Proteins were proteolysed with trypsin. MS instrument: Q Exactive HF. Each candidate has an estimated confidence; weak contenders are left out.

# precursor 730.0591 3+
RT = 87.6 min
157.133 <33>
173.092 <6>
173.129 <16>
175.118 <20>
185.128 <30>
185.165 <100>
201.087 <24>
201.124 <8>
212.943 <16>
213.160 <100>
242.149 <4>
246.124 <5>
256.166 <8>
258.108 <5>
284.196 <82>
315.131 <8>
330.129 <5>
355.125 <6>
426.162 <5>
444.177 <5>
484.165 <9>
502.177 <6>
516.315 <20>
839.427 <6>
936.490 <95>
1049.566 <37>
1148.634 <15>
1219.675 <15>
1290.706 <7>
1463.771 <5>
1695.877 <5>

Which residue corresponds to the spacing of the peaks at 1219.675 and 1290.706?
A gap of 71.031 fits alanine (A), residue mass 71.037.

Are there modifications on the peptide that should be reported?
Negative.

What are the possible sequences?
VIAIAEEGDAAVLPHADEVLR
Probability: 99%
Competing matches: -

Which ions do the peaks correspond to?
{"175.118": "y1", "516.315": "y4", "839.427": "y7", "936.490": "y8", "1049.566": "y9", "1148.634": "y10", "1219.675": "y11", "1290.706": "y12", "213.160": "b2", "284.196": "b3", "185.165": "a2", "157.133": "int. IA-CO", "173.092": "int. AE-CO", "185.128": "int. IA", "201.087": "int. AE", "242.149": "int. AAV", "256.166": "int. AIA", "258.108": "int. DAA", "315.131": "int. GDAA", "330.129": "int. AEE"}